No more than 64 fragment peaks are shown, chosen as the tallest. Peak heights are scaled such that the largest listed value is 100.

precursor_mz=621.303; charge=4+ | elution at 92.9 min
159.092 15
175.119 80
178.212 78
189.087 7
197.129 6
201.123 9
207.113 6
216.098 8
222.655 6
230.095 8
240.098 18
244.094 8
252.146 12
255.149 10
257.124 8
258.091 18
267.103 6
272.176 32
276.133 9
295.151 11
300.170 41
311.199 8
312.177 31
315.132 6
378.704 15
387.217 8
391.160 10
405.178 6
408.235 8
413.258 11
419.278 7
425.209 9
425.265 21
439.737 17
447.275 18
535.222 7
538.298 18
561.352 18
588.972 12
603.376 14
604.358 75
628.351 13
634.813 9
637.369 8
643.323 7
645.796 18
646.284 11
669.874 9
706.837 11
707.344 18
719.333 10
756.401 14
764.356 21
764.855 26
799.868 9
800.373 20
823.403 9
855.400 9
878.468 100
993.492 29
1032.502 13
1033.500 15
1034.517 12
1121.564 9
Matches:
* WLLSQQQADGSFQDPC(+57.02)PVIHR (confidence 99%)
Elemental formula: C109H164N32O33S; Matched intensity: 63%; Backbone bonds with an ion: 15 of 20
Marked peaks: y_7 = 878.468 | y_1 = 175.119 | y_5-NH3 = 604.358 | b_2 = 300.170 | a_2 = 272.176 | y_2 = 312.177 | y_8 = 993.492 | y_13^2+i = 764.855 | y_13^2 = 764.356 | y_3 = 425.265 | y_12^2+i = 707.344 | internal-PC(+57.02) = 258.091 | y_7^2 = 439.737 | Imm-W = 159.092 | b_6 = 756.401 | b_5 = 628.351 | b_3 = 413.258 | y_2-NH3 = 295.151 | y_12^2 = 706.837 | internal-FQD = 391.160 | y_10^2 = 634.813 | y_15-NH3^2 = 855.400 | internal-LS = 201.123 | internal-FQ = 276.133 | y_9 = 1121.564 | y_14^2 = 799.868 | internal-SQ = 216.098 | y_5^2 = 311.199 | y_3-NH3 = 408.235 | internal-QQ = 257.124 | internal-QD = 244.094 | internal-PC(+57.02)-CO = 230.095 | internal-PV = 197.129 | internal-QAD = 315.132

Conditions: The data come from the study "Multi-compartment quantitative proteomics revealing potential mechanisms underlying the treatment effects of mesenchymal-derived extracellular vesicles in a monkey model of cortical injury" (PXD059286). The sample material stems from Macaca mulatta. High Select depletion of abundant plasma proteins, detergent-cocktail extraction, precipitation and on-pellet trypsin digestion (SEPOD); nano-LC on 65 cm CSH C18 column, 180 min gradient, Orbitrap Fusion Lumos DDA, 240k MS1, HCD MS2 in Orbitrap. Sample conditions: material: depleted plasma; health: cortical injury of primary motor cortex; time: 14 days after injury (before second infusion). Enzyme used for proteolysis: trypsin. Instrument = Orbitrap Fusion Lumos; fragmentation = HCD.